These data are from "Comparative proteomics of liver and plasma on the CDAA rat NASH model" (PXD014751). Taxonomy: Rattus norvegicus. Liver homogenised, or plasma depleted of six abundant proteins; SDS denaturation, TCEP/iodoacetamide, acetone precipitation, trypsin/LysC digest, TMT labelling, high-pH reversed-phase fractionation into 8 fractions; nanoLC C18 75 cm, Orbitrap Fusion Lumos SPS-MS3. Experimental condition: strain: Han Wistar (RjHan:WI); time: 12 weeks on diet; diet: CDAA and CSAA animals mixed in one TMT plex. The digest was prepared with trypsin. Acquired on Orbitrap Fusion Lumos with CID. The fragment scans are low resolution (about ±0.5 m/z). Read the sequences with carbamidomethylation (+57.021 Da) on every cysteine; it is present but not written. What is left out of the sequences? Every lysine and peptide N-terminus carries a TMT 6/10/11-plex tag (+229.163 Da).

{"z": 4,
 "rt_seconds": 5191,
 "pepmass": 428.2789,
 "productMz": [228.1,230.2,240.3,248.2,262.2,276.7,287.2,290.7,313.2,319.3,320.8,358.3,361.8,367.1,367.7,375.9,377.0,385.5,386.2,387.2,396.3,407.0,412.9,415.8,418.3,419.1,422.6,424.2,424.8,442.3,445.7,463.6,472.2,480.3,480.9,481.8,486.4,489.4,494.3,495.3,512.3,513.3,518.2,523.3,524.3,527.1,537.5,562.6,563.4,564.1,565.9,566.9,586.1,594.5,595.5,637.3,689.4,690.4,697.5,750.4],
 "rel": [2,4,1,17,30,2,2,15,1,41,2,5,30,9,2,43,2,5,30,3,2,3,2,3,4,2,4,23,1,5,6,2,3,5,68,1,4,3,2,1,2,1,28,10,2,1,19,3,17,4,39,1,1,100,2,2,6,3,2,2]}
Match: GVHGGLINKK
Probability correct: 0.99
Modifications: only the fixed ones
Elemental formula: C69[13C]12H139N18[15N]3O18
Theoretical neutral mass: 1709.0921 Da
Matched intensity: 64%
Bond coverage: 6 of 9
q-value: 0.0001
Protein match: Profilin-1 (Pfn1, P62963)
Cleavage: one end was not made by the enzyme
Stretches of unproven order: G1-V2, I7-N8
Peak labels: y5++ (537.5), y6++ +G (565.9), y7++ +G (594.5), b2 +GV (386.2), b3 +H (523.3), b3++ (262.2), b4++ +G (290.7), b5 +G (637.3), b5++ (319.3), b6 +L (750.4), b6++ (375.9), b8++ +IN (489.4), y4++ or b8-NH3++ (480.9), b2 M+1 (387.2), b3 M+1 (524.3)